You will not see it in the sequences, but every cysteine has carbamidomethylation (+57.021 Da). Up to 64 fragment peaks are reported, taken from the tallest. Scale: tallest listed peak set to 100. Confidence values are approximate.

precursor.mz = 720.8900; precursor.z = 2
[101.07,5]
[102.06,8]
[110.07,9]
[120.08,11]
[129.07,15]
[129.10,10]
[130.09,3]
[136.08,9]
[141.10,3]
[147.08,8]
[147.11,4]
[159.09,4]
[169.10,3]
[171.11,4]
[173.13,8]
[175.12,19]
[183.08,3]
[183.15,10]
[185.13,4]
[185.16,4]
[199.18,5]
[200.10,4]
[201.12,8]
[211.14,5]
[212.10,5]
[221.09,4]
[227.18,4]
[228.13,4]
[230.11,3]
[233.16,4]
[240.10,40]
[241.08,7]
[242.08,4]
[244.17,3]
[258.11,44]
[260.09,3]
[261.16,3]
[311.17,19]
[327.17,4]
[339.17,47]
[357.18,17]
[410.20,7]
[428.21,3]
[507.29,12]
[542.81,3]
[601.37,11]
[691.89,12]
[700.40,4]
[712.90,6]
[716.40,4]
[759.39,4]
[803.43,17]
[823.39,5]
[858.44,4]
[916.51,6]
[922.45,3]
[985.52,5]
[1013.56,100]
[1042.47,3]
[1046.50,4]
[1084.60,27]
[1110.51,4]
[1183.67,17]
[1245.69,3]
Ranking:
* EQVAPLSDAELLR (near certain)
Mods: none | Chemical formula: C62H105N17O22 | Theoretical neutral mass: 1439.7620 Da | Matched intensity: 71% | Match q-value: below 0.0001 | Protein's organism: Myxococcus xanthus
Peak assignments:
y9+	1013.56
b3-H2O+	339.17
b2+	258.11
b2-H2O+	240.10
y10+	1084.60
y1+	175.12
y11+	1183.67
b3+	357.18
y7+	803.43
y9++	507.29
y5+	601.37
internal-PL-CO	183.15
internal-LS	201.12
internal-LS-CO	173.13
a1+	102.06
b2-NH3+	241.08
b4-H2O+	410.20
y8+	916.51
internal-PL	211.14
internal-LL-CO	199.18
imm Q	101.07
b8-NH3+	823.39
internal-QV	228.13
internal-VA	171.11
y6+	716.40
internal-LL	227.18
y10++	542.81
internal-AP	169.10
b4+	428.21
a2+	230.11
internal-AP-CO	141.10

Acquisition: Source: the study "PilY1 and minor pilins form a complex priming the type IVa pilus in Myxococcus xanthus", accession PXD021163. The sample material stems from Myxococcus xanthus DK 1622. Conditions of this sample: strain: DK1622 derivative. Protein cleavage by trypsin. For these measurements the instrument was Q Exactive.